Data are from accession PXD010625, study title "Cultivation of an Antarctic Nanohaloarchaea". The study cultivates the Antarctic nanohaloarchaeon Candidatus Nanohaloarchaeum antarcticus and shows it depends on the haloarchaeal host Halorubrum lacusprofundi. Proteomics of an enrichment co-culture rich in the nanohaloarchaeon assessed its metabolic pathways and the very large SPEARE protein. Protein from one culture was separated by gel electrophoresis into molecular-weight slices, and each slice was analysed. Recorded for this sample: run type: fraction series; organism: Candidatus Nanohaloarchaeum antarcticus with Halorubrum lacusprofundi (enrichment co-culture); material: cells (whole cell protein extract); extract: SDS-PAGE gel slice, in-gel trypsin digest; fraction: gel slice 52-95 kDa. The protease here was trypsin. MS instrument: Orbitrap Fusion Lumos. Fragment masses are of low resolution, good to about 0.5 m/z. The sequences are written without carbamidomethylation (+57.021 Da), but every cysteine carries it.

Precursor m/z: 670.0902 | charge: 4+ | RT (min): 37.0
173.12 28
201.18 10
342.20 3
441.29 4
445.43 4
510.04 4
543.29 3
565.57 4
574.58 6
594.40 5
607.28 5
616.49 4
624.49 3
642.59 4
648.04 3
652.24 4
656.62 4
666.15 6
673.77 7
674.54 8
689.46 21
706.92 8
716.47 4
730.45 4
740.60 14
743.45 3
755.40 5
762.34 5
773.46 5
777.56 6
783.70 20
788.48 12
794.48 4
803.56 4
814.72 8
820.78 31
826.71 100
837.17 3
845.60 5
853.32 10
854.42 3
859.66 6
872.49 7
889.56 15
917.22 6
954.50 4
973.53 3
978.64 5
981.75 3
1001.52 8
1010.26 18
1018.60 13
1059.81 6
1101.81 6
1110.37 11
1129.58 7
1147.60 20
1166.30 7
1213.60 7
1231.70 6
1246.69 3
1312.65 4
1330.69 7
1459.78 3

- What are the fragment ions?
  689.46: y6; 788.48: y7; 889.56: y8; 445.43: y8²⁺; 1018.60: y9; 1147.60: y10; 1246.69: y11; 674.54: y12²⁺; 803.56: y14²⁺; 853.32: y15²⁺; 917.22: y16²⁺; 981.75: y17²⁺; 1010.26: y18²⁺; 1059.81: y19²⁺; 706.92: y19³⁺; 1110.37: y20²⁺; 740.60: y20³⁺; 783.70: y21³⁺; 826.71: y22³⁺; 201.18: b2; 973.53: b9; 1330.69: b12; 872.49: y8-NH3; 1129.58: y10-H2O; 1459.78: y13-NH3; 794.48: y14-H2O²⁺; 441.29: b4-H2O; 1312.65: b12-H2O; 173.12: a2; 820.78: y22-H2O³⁺ or y22-NH3³⁺

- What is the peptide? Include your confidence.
  TVEETVGEKVEETVEETVGEKVEK 99%